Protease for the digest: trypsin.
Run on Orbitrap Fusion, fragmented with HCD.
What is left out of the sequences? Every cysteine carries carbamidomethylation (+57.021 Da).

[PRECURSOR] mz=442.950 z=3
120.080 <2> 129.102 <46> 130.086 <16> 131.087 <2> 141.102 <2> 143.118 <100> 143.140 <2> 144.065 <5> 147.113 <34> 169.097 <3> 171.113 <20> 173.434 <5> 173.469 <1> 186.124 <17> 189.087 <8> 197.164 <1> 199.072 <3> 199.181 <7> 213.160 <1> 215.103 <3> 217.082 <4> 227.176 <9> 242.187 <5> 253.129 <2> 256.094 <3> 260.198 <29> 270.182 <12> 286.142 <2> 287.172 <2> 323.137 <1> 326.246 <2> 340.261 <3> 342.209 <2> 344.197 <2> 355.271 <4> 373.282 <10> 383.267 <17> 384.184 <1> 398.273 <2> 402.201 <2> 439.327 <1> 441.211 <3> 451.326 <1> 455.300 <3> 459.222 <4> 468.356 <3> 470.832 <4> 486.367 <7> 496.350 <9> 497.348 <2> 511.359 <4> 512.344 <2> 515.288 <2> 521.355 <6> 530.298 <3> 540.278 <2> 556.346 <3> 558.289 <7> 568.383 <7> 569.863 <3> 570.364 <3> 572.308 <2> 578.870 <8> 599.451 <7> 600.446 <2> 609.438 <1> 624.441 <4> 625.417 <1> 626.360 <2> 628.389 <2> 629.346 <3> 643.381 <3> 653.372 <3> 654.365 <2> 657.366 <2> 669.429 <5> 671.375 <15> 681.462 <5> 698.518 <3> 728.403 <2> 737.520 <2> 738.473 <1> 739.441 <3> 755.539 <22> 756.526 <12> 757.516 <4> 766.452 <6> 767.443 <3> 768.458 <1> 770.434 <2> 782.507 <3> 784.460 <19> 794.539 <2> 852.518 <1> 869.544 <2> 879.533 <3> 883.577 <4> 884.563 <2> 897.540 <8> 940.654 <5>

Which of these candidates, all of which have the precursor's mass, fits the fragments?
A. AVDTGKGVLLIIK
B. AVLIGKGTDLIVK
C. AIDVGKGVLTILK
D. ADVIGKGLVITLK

Best fit: A
Matched b and y ions per candidate: 15 for A, 3 for B, 3 for C and 4 for D.

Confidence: high
Peak identities: {"y1": 147.113, "y2": 260.198, "y3": 373.282, "y4": 486.367, "y5": 599.451, "y6": 698.518, "y7": 755.539, "y9": 940.654, "y9++": 470.832, "y10++": 521.355, "y11++": 578.870, "b2": 171.113, "b3": 286.142, "b6": 572.308, "b8": 728.403, "y1-H2O": 129.102, "y1-NH3": 130.086, "y2-H2O": 242.187, "y3-H2O": 355.271, "y4-H2O": 468.356, "y11-H2O++": 569.863, "y11-NH3++": 570.364, "a2": 143.118, "internal GK": 186.124, "internal DT-CO": 189.087, "internal DT-H2O": 199.072, "internal LL-CO": 199.181, "internal VL": 213.160, "internal VD": 215.103, "internal DT": 217.082, "internal LL": 227.176, "internal GVL": 270.182, "internal TGK": 287.172, "internal VLL": 326.246, "internal LLI": 340.261, "internal GVLL": 383.267, "internal DTGK": 402.201, "internal VLLI": 439.327}